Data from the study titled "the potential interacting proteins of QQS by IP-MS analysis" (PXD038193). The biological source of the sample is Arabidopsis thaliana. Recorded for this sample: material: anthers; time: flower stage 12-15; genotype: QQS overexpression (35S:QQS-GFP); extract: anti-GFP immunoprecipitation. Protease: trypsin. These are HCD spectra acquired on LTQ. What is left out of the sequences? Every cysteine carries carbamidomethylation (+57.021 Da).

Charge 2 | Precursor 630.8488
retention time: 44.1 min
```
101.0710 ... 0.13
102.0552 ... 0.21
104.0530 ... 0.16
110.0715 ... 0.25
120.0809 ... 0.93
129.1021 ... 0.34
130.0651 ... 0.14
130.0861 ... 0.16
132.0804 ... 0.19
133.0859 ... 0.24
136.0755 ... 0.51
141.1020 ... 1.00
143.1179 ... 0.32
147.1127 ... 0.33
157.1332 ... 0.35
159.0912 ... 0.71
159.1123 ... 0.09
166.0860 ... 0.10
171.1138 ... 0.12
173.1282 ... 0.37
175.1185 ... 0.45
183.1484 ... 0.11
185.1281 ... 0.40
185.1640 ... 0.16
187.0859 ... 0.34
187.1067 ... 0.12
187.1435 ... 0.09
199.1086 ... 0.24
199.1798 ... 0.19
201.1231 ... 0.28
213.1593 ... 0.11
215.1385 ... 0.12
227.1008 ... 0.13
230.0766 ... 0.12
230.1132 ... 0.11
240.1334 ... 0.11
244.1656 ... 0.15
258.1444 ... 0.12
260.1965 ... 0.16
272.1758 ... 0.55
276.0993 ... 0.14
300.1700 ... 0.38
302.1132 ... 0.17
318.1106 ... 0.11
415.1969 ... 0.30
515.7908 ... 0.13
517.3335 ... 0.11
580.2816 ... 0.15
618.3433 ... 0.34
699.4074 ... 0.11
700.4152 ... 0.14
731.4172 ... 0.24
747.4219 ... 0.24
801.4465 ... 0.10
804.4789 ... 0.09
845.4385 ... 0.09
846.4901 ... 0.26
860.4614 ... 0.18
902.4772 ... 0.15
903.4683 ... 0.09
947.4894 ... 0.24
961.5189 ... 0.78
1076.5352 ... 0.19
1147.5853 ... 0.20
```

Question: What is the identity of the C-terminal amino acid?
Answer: K = lysine.

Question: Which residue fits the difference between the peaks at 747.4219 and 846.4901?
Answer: A residue mass of 99.0684, that of valine (V), matches the observed gap of 99.0682.

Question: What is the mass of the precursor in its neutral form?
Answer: The expression (m/z − 1.00728) × 2 evaluates to 1259.683 Da.

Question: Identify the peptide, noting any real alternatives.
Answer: LWDVETGSLIK (prob. 0.99)

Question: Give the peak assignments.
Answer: {"imm(E)": 102.06, "y1-H2O": 129.10, "y1-NH3": 130.09, "y1": 147.11, "imm(W)": 159.09, "internal-GSL-H2O": 240.13, "internal-GSL": 258.14, "y2": 260.20, "a2": 272.18, "b2": 300.17, "b3": 415.20, "y5": 517.33, "y7": 747.42, "y8": 846.49, "y9": 961.52}
Probably mixed in: LAESELGSLWR/2 at m/z 630.83, with y1 175.12, b2 185.13, y6 731.42, y7 860.46, y8 947.49, y9 1076.54